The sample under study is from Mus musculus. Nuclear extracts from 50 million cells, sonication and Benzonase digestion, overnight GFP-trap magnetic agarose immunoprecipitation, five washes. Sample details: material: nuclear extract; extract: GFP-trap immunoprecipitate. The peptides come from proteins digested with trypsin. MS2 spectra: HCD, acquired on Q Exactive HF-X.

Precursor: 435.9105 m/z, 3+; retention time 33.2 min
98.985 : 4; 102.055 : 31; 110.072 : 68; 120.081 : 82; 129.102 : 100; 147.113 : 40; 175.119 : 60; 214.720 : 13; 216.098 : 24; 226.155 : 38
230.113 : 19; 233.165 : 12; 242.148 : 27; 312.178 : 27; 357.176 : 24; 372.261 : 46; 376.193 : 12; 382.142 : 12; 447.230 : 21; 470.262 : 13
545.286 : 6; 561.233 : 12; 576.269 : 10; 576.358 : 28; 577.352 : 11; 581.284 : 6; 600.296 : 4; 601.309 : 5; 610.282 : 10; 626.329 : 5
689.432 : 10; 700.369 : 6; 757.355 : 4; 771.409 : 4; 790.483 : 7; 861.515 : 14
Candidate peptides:
1) SQTQATIGFPKK | near certain, 99%
Modifications: none; Formula: C58H96N16O18; Calculated mass: 1304.7089 Da; Share of listed intensity explained: 40%; Bonds covered: 6 of 11; Protein match: Cell division control protein 6 homolog (Cdc6, O89033); Protein's organism: Mus musculus; Precursor neutral mass: 1304.710 Da
Ions assigned: {"147.113": "y1", "372.261": "y3", "689.432": "y6", "790.483": "y7", "861.515": "y8", "216.098": "b2", "129.102": "y1-H2O", "120.081": "immonium F"}